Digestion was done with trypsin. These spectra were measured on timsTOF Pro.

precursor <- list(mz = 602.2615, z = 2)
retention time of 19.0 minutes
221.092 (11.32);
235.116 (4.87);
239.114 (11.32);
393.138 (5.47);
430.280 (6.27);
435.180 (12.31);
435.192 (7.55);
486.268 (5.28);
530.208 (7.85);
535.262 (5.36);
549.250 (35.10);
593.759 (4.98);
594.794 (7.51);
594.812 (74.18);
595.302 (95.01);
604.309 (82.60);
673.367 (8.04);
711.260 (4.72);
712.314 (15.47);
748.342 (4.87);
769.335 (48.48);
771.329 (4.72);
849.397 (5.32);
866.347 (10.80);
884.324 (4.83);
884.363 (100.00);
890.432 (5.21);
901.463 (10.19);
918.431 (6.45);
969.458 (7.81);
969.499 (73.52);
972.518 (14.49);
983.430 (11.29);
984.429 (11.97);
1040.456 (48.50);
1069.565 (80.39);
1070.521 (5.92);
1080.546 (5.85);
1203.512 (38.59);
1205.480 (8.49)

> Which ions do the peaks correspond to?
549.250 is y5, 712.314 is y6 +Y, 769.335 is y7 +G, 884.363 is y8 +D, 983.430 is y9 +V, 1040.456 is y10 +G, 221.092 is b2 +YG, 435.192 is b4 +VD, 866.347 is y8-H2O, 1203.512 is precursor, 393.138 is int(DGYG), 984.429 is y9 isotope

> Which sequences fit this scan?
YGVDGYGEDTK
Est. probability: 99%

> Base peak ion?
What appears at m/z 884.363 is y8, namely the last 8 residues (DGYGEDTK), charge 1+.

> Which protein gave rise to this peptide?
Glucoamylase (CCNA_02365, A0A0H3C8W2), residues 634 to 644.